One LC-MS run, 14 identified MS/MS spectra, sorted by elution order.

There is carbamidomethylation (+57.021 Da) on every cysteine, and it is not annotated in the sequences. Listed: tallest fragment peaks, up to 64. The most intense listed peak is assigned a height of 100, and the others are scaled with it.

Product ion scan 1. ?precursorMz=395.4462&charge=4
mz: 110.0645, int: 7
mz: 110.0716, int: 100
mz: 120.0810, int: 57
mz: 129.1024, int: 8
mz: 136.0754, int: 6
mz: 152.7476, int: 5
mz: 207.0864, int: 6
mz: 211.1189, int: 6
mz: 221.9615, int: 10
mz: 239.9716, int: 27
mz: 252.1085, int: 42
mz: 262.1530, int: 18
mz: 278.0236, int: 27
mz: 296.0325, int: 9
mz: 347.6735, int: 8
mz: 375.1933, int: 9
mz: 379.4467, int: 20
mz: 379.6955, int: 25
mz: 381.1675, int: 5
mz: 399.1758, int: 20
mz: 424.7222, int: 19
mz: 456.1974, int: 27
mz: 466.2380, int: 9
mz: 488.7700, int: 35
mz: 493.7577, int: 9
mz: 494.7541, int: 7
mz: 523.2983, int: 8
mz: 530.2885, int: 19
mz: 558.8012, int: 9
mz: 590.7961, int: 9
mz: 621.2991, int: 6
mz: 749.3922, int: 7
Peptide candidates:
1. HNFGM[+15.9949]ARPEGYRK (high)
Molecular formula: C68H103N23O19S; Calculated mass: 1577.7521 Da; Bond coverage: 6 of 12; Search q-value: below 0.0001
Labelled peaks: imm. H = 110.0716; imm. F = 120.0810; y(1)-H2O = 129.1024; imm. Y = 136.0754; b(2) = 252.1085; y(4) 2+ = 262.1530; p-CH4SO 4+ = 379.4467; p-CH4SO 4+ iso1 = 379.6955; b(3)-H2O = 381.1675; b(3) = 399.1758; b(4) = 456.1974; y(8) 2+ = 488.7700; y(4) = 523.2983; y(10)-CH4SO 2+ = 558.8012; y(10) 2+ = 590.7961; y(6) = 749.3922

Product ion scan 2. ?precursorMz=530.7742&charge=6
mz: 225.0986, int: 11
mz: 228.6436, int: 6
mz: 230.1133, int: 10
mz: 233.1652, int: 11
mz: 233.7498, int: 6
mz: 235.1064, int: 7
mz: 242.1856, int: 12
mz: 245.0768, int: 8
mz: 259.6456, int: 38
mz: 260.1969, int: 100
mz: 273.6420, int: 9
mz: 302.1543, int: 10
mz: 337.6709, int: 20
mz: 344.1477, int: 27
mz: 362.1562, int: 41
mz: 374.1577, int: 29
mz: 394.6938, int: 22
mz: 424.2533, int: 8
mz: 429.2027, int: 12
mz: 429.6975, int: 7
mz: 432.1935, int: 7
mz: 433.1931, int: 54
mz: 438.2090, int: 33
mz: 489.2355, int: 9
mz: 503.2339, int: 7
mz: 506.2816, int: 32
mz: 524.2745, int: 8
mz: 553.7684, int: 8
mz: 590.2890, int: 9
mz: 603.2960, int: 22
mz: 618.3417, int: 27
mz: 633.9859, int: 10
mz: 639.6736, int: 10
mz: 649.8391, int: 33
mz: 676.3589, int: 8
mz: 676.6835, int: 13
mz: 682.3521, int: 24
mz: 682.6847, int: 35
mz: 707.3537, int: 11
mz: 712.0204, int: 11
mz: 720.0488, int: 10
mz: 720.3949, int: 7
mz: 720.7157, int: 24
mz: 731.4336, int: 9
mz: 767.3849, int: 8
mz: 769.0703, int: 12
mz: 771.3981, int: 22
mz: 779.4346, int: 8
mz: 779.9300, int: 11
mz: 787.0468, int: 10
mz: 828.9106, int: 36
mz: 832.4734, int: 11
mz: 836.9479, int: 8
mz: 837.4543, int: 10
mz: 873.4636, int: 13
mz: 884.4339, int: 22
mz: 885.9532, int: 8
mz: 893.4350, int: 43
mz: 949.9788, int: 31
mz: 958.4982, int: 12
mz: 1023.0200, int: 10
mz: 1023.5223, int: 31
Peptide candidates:
1. SHHALGANSFIEDKDTGELRRPHHVDLK (high)
Molecular formula: C137H215N45O43; Calculated mass: 3178.6020 Da; Bond coverage: 15 of 27; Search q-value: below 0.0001
Labelled peaks: b(2) = 225.0986; y(4)-H2O 2+ = 228.6436; SF internal = 235.1064; y(2)-H2O = 242.1856; ED internal = 245.0768; y(2) = 260.1969; b(5) 2+ = 273.6420; b(6) 2+ = 302.1543; b(7) 2+ = 337.6709; b(3)-H2O = 344.1477; b(3) = 362.1562; b(8) 2+ = 394.6938; y(10) 3+ = 424.2533; b(9)-H2O 2+ = 429.2027; b(9)-NH3 2+ = 429.6975; b(4) = 433.1931; b(9) 2+ = 438.2090; b(10)-NH3 2+ = 503.2339; b(6) = 603.2960; y(17) 3+ = 682.3521; y(17) 3+ iso1 = 682.6847; y(18) 3+ = 720.0488; y(12)-NH3 2+ = 720.3949; y(19) 3+ = 769.0703; y(13) 2+ = 779.4346; y(13) 2+ iso1 = 779.9300; y(14) 2+ = 836.9479; y(14) 2+ iso1 = 837.4543; y(16)-NH3 2+ = 949.9788; y(16) 2+ = 958.4982; y(17) 2+ = 1023.0200

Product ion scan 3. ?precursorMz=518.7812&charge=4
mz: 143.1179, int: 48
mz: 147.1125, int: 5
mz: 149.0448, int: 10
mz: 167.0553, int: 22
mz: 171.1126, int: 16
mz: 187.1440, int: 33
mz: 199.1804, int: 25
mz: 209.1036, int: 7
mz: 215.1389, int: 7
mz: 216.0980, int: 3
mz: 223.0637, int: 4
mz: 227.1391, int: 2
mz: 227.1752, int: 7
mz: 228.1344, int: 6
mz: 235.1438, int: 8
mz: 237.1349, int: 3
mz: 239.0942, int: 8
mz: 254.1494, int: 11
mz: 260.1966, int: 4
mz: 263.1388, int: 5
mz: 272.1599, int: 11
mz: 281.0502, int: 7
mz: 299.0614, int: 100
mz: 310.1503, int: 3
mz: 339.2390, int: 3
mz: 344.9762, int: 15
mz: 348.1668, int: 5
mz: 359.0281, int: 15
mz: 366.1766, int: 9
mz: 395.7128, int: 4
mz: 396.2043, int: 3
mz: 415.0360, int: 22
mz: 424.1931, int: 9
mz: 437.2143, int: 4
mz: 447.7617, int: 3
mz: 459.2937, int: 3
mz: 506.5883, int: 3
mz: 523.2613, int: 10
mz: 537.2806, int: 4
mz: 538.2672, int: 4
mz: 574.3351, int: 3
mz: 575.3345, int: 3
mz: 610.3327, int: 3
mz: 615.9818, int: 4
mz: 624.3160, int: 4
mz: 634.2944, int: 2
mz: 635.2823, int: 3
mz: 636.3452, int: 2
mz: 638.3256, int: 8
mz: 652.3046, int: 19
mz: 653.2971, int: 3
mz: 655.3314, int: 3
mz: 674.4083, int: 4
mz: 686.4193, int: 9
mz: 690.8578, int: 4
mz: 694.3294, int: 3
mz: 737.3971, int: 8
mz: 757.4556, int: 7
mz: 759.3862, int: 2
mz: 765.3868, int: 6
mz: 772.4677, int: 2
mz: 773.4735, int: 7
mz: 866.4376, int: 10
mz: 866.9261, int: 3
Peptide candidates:
1. ILINTHAHYDHAGGLAQLK (fairly high)
Molecular formula: C93H146N28O26; Calculated mass: 2071.0963 Da; Bond coverage: 11 of 18; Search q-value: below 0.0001
Labelled peaks: y(1) = 147.1125; a(2) = 199.1804; b(2) = 227.1752; y(2) = 260.1966; y(9) 2+ = 447.7617; y(4) = 459.2937; y(14) 3+ = 506.5883; y(17) 3+ = 615.9818; y(12) 2+ = 655.3314; y(7) = 686.4193; y(13) 2+ = 690.8578; y(8) = 757.4556; y(14) 2+ = 759.3862; y(16) 2+ = 866.9261

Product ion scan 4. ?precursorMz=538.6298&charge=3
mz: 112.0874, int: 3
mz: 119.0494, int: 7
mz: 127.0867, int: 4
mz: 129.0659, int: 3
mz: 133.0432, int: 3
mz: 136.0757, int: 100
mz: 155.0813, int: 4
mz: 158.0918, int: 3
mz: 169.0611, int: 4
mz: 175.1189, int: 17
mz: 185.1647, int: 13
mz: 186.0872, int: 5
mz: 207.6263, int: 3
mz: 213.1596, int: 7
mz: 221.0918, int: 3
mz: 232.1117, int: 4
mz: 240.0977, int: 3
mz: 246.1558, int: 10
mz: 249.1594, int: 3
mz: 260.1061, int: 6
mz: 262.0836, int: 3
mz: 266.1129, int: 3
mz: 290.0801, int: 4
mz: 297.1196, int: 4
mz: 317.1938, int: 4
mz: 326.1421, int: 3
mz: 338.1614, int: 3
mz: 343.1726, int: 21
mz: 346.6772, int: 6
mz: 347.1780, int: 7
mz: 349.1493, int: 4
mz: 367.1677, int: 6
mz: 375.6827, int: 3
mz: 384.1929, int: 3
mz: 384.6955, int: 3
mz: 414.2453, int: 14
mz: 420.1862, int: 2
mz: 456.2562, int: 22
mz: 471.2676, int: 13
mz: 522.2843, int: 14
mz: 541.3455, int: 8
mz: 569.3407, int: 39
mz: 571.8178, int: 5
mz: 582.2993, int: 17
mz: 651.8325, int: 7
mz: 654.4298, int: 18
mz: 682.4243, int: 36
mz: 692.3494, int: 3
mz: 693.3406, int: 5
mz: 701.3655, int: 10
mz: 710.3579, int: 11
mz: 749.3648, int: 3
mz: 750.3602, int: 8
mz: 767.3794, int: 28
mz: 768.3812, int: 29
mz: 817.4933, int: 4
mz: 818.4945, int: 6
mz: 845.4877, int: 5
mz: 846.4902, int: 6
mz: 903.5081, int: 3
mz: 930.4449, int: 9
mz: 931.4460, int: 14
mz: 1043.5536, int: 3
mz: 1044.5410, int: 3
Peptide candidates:
1. VIVCVPSGATAVERR (fairly high)
Molecular formula: C68H120N22O21S; Calculated mass: 1612.8719 Da; Bond coverage: 5 of 14; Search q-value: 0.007
Labelled peaks: imm. R-NH3 = 112.0874; imm. C(cam) = 133.0432; y(1)-NH3 = 158.0918; y(1) = 175.1189; a(2) = 185.1647; b(2) = 213.1596; y(10) 2+ = 522.2843; y(11) 2+ = 571.8178; y(12) 2+ = 651.8325; y(13) 2+ = 701.3655; y(10) = 1043.5536

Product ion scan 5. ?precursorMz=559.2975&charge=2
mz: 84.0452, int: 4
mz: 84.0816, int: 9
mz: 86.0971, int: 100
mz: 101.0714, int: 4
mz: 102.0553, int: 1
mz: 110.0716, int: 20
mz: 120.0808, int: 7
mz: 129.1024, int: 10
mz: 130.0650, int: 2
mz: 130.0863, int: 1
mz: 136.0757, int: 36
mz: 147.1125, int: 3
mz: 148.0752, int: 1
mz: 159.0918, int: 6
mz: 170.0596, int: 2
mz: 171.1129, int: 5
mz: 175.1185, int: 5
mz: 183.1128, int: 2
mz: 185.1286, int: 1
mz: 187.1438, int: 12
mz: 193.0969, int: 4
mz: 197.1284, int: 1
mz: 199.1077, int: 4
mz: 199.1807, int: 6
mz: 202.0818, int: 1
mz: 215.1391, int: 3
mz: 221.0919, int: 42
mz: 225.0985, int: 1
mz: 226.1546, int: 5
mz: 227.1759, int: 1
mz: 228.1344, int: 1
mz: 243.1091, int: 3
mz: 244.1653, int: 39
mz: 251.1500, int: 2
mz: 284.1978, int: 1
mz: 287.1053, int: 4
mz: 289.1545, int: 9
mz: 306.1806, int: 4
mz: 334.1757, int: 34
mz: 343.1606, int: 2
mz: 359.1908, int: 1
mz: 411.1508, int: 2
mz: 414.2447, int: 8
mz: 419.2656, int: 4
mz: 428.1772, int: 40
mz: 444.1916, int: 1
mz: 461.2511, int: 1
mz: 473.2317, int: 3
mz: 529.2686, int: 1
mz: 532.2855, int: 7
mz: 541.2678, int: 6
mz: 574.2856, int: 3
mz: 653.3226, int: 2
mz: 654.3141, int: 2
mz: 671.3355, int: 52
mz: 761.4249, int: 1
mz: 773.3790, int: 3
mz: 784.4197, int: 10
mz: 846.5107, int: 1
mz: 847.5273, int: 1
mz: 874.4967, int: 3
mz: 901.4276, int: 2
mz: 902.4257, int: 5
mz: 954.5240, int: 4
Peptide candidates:
1. YGLLPTNDPK (high)
Molecular formula: C51H80N12O16; Calculated mass: 1116.5815 Da; Bond coverage: 9 of 9; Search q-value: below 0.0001
Labelled peaks: imm. K-NH3 = 84.0816; imm. L/I = 86.0971; y(1)-H2O = 129.1024; y(1)-NH3 = 130.0863; imm. Y = 136.0757; y(1) = 147.1125; GL internal = 171.1129; a(2) = 193.0969; PT internal = 199.1077; LL-CO internal = 199.1807; b(2) = 221.0919; y(2)-H2O = 226.1546; LL internal = 227.1759; y(2) = 244.1653; GLL internal = 284.1978; a(3) = 306.1806; b(3) = 334.1757; y(3) = 359.1908; PTND internal = 428.1772; y(4) = 473.2317; y(5) = 574.2856; y(6)-H2O = 653.3226; y(6)-NH3 = 654.3141; y(6) = 671.3355; y(7) = 784.4197; y(9) = 954.5240

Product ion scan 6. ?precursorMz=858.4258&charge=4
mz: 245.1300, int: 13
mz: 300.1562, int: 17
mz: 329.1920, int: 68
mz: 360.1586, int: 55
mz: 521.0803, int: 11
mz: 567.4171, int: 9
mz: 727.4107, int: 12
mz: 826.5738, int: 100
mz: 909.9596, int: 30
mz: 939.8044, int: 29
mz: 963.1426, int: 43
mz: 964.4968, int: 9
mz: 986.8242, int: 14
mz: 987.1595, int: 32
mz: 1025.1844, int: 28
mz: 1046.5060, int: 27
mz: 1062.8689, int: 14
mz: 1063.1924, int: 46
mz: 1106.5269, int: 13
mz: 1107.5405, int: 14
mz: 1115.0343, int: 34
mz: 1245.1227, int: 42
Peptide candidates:
1. LMDLAAGNGVFLHCLPAHRGEEVTDAVLDGPR (fairly high)
Molecular formula: C148H236N44O46S2; Calculated mass: 3429.6922 Da; Bond coverage: 11 of 31; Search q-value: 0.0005
Labelled peaks: b(2) = 245.1300; DLA internal = 300.1562; y(3) = 329.1920; b(3) = 360.1586; y(7) = 727.4107; y(17) 2+ = 909.9596; y(27) 3+ = 963.1426; y(28) 3+ = 986.8242; y(28) 3+ iso1 = 987.1595; y(19) 2+ = 1046.5060; y(30) 3+ = 1062.8689; y(31) 3+ = 1106.5269; y(20) 2+ = 1115.0343; y(22) 2+ = 1245.1227

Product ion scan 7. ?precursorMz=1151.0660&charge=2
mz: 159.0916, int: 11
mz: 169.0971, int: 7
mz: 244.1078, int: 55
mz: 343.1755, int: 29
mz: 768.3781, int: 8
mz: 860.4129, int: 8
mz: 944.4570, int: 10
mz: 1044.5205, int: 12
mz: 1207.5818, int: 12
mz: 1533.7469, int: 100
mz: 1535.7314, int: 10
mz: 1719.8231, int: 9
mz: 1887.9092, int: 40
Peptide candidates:
1. GWVAPAWPTQYGGPGWTSVQR (fairly high)
Molecular formula: C108H149N29O28; Calculated mass: 2300.1127 Da; Bond coverage: 7 of 20; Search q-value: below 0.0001
Labelled peaks: imm. W = 159.0916; AP internal = 169.0971; b(2) = 244.1078; b(3) = 343.1755; b(7) = 768.3781; y(15) 2+ = 860.4129; y(17) 2+ = 944.4570; y(10) = 1044.5205; y(11) = 1207.5818; y(14) = 1533.7469; y(15) = 1719.8231; y(17) = 1887.9092

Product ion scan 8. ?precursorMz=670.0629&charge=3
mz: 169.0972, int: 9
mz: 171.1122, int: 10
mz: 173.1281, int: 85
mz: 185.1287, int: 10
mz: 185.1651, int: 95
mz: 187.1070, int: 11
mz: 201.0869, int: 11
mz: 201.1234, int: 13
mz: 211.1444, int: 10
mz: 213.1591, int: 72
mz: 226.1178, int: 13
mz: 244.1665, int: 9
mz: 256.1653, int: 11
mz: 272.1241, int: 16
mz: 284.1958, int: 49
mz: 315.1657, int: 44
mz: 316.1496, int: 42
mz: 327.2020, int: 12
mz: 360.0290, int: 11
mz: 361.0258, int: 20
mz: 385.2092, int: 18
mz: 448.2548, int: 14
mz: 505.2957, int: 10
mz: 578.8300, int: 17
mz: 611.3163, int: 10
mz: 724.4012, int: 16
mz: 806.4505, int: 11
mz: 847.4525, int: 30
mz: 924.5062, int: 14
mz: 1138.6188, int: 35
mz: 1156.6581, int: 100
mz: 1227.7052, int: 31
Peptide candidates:
1. IVALAAEIAPLVGADVEKTK (fairly high)
Molecular formula: C91H158N22O28; Calculated mass: 2007.1616 Da; Bond coverage: 7 of 19; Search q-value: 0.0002
Labelled peaks: AP internal = 169.0972; VA internal = 171.1122; AL internal = 185.1287; a(2) = 185.1651; AE internal = 201.0869; PL internal = 211.1444; b(2) = 213.1591; ALA internal = 256.1653; AAE internal = 272.1241; b(3) = 284.1958; ALAA internal = 327.2020; LAAE internal = 385.2092; y(4) = 505.2957; y(11) 2+ = 578.8300; y(16) 2+ = 806.4505; y(8) = 847.4525; y(11) = 1156.6581; y(12) = 1227.7052

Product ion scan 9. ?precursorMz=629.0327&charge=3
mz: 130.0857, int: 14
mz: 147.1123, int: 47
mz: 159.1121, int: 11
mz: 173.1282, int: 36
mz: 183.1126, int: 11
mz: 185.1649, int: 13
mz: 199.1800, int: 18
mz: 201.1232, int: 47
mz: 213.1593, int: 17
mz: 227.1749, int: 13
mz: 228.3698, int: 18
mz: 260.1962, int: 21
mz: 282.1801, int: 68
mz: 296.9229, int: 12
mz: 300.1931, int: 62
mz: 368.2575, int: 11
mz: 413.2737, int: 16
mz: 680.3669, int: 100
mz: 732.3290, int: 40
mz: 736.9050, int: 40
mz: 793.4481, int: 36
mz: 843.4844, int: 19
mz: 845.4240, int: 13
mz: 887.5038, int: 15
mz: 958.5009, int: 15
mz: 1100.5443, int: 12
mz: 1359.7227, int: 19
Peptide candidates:
1. LSVLIPTFRDDPSALLK (fairly high)
Molecular formula: C87H145N21O25; Calculated mass: 1884.0720 Da; Bond coverage: 6 of 16; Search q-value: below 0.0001
Labelled peaks: y(1)-NH3 = 130.0857; y(1) = 147.1123; a(2) = 173.1282; b(2)-H2O = 183.1126; VL-CO internal = 185.1649; LI-CO internal = 199.1800; b(2) = 201.1232; VL internal = 213.1593; LI internal = 227.1749; y(2) = 260.1962; b(3)-H2O = 282.1801; b(3) = 300.1931; b(4) = 413.2737; y(12) 2+ = 680.3669; PTFRDD internal = 732.3290; y(13) 2+ = 736.9050; y(14) 2+ = 793.4481; y(12) = 1359.7227

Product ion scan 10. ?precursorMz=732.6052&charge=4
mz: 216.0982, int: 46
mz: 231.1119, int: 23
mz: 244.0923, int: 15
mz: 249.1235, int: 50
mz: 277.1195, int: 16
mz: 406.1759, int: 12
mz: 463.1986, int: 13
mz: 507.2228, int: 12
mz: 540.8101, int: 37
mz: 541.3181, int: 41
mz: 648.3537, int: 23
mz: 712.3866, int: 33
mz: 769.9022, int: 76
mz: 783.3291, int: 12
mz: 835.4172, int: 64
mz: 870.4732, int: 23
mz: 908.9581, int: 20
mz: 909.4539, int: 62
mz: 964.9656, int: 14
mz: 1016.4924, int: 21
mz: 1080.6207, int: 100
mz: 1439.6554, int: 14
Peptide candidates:
1. EFFGSSQLSQFMDQTNPLSEITHKR (fairly high)
Molecular formula: C128H195N35O42S; Calculated mass: 2926.3920 Da; Bond coverage: 11 of 24; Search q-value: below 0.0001
Labelled peaks: SQ internal = 216.0982; DQ internal = 244.0923; a(2) = 249.1235; b(2) = 277.1195; b(3)-H2O = 406.1759; b(4)-H2O = 463.1986; y(9) 2+ = 540.8101; y(4) = 541.3181; y(11) 2+ = 648.3537; y(12) 2+ = 712.3866; y(13) 2+ = 769.9022; b(7) = 783.3291; y(14) 2+ = 835.4172; y(7) = 870.4732; y(15) 2+ = 908.9581; y(17) 2+ = 1016.4924; y(9) = 1080.6207

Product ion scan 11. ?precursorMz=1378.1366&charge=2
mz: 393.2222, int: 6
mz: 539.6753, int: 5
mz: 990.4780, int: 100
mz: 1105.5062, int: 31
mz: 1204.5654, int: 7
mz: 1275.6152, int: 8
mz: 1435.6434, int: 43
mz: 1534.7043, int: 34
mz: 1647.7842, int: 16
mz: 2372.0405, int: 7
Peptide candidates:
1. ISLASGGDDYEIVCAVDPNEAWAFR (fairly high)
Molecular formula: C121H179N31O41S; Calculated mass: 2754.2595 Da; Bond coverage: 8 of 24; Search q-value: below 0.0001
Labelled peaks: y(3) = 393.2222; y(8) = 990.4780; y(9) = 1105.5062; y(10) = 1204.5654; y(11) = 1275.6152; y(12) = 1435.6434; y(13) = 1534.7043; y(14) = 1647.7842

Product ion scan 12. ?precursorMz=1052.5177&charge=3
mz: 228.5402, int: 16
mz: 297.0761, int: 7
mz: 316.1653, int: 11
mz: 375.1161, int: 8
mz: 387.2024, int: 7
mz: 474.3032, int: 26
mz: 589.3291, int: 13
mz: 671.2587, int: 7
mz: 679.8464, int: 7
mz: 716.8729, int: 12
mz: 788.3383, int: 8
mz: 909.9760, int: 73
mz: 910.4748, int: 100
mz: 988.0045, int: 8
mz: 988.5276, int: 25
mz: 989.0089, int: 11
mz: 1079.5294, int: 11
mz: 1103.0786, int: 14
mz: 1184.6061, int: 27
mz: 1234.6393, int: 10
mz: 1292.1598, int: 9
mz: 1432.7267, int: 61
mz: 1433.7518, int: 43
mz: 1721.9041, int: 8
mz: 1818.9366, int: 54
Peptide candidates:
1. VSDGDTNVYVMGVPAFAPQKLDFDDSVLR (fairly high)
Molecular formula: C140H215N35O46S; Calculated mass: 3154.5281 Da; Bond coverage: 9 of 28; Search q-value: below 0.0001
Labelled peaks: PAF internal = 316.1653; SDGD internal = 375.1161; VMGV internal = 387.2024; y(4) = 474.3032; y(5) = 589.3291; b(7)-H2O = 671.2587; y(12) 2+ = 716.8729; b(8) = 788.3383; y(16) 2+ = 909.9760; y(16) 2+ iso1 = 910.4748; y(18) 2+ = 988.0045; y(9) = 1079.5294; y(20) 2+ = 1103.0786; y(21) 2+ = 1184.6061; y(12) = 1432.7267; y(15) = 1721.9041; y(16) = 1818.9366

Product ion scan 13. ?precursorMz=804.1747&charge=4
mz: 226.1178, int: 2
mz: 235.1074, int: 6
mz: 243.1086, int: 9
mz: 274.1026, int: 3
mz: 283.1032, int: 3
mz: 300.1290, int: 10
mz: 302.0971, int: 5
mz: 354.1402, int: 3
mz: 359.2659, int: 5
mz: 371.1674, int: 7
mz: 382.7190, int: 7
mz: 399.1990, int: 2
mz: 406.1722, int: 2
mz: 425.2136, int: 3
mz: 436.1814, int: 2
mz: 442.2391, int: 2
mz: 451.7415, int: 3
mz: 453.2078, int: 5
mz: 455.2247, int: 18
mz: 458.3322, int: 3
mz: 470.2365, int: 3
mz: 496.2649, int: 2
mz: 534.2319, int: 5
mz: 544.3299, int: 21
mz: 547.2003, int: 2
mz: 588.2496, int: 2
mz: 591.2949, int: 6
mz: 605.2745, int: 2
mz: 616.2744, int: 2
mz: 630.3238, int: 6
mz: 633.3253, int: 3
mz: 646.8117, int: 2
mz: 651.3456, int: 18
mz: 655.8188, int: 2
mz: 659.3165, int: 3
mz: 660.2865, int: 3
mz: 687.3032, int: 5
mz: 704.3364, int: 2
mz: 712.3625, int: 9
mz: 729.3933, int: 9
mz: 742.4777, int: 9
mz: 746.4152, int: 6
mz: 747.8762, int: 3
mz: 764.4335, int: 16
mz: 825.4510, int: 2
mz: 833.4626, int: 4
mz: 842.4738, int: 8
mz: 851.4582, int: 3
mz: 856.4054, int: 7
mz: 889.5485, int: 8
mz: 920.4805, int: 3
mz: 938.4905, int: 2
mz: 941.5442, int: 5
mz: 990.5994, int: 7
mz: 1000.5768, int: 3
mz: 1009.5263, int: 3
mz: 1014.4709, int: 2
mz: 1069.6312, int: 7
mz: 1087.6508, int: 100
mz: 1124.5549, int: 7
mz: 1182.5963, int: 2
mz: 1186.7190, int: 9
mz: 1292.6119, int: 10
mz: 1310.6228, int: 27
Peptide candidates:
1. APQGTPVLSSADGEIAYAGNQVPTFGNLVLVK (fairly high)
Molecular formula: C144H229N37O46; Calculated mass: 3212.6717 Da; Bond coverage: 15 of 31; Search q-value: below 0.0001
Labelled peaks: PQ internal = 226.1178; AY internal = 235.1074; NQ internal = 243.1086; SAD internal = 274.1026; GNQ internal = 300.1290; DGE internal = 302.0971; y(3) = 359.2659; AGNQ internal = 371.1674; GNQV internal = 399.1990; YAGN internal = 406.1722; b(5) = 455.2247; y(4) = 458.3322; y(10) 2+ = 544.3299; PTFGNL internal = 630.3238; b(7) = 651.3456; y(7) = 742.4777; b(8)-H2O = 746.4152; b(8) = 764.4335; b(9)-H2O = 833.4626; b(9) = 851.4582; y(8) = 889.5485; b(10)-H2O = 920.4805; b(10) = 938.4905; y(9) = 990.5994; b(11) = 1009.5263; y(10)-H2O = 1069.6312; y(10) = 1087.6508; b(12) = 1124.5549; y(11) = 1186.7190; b(14)-H2O = 1292.6119; b(14) = 1310.6228

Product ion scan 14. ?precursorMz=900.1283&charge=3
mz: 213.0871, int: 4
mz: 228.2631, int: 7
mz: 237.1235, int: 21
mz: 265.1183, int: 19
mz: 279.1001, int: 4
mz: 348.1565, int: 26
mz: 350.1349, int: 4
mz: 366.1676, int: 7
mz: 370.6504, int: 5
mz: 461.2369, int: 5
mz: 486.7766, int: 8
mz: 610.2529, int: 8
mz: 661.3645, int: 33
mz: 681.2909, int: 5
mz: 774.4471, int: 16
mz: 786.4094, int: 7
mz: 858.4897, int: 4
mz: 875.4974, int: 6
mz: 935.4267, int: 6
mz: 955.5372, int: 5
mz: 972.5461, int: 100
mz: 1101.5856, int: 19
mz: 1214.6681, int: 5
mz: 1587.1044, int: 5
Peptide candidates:
1. TYTLPDLPYAYDALEPTISANTLR (fairly high)
Molecular formula: C123H188N28O40; Calculated mass: 2697.3538 Da; Bond coverage: 8 of 23; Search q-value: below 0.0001
Labelled peaks: PD internal = 213.0871; a(2) = 237.1235; b(2) = 265.1183; YD internal = 279.1001; b(3)-H2O = 348.1565; AYD internal = 350.1349; b(3) = 366.1676; b(4)-H2O = 461.2369; y(9) 2+ = 486.7766; PYAYD internal = 610.2529; y(6) = 661.3645; PYAYDA internal = 681.2909; y(7) = 774.4471; b(7)-H2O = 786.4094; y(8) = 875.4974; y(9)-NH3 = 955.5372; y(9) = 972.5461; y(10) = 1101.5856; y(11) = 1214.6681

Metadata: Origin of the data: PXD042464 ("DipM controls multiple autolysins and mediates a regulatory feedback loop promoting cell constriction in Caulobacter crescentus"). The sample originates from Caulobacter vibrioides. The study maps protein interaction partners of the cell-division regulator DipM and its autolysin targets in Caulobacter crescentus by crosslinking co-immunoprecipitation and mass spectrometry. These runs belong to the SdpA-FLAG bait experiment, in which the FLAG-tagged lytic transglycosylase SdpA is compared with an untagged SdpA control strain. Conditions of this sample: strain: NA1000 derivative; material: cells; extract: anti-FLAG co-immunoprecipitation after formaldehyde crosslinking. The digest was prepared with trypsin. Spectra were acquired by HCD fragmentation; the instrument was Q Exactive Plus.